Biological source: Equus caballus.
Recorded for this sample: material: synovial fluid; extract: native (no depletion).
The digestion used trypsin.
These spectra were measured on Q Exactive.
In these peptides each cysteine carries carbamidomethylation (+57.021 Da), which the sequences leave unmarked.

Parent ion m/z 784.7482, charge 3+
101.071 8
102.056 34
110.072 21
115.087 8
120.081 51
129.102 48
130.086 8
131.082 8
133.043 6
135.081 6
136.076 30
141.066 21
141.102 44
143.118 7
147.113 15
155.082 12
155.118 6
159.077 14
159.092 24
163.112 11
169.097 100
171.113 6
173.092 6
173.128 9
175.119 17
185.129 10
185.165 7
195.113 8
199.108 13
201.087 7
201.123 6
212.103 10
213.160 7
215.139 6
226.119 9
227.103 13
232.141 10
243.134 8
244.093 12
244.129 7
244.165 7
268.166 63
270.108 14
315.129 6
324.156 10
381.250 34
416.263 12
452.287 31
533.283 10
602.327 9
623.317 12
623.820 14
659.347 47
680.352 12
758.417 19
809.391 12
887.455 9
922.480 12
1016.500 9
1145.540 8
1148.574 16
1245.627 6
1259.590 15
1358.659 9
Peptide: [Delta:H(2)C(2)]-AAVLALWDKVNEEEVGGEALGR
Certainty: 0.90
Competing matches: nothing close
Monoisotopic mass: 2351.2121 Da
Share of listed intensity explained: 54%
Bond coverage: 15 of 21
Protein: Hemoglobin subunit beta (HBB, P02062)
Location: 9-30
Species: Equus caballus
Precursor neutral mass: 2351.223 Da
Order not shown by the fragments: A1-A2, L6-K9, G17-E18, A19-L20
Matched peaks:
imm E 102.056
a2 141.102
internal AV-CO 143.118
imm W 159.092
b2 169.097
internal AV 171.113
internal EA-CO 173.092
y1 175.119
internal LA 185.129
internal VL-CO 185.165
internal EA 201.087
internal VL 213.160
y2 232.141
internal NE 244.093
internal DK 244.129
b3 268.166
internal GGEA 315.129
b4 381.250
y4 416.263
b5 452.287
y6 602.327
y7 659.347
y8 758.417
y9 887.455
y10 1016.500
y11 1145.540
y12 1259.590
y13 1358.659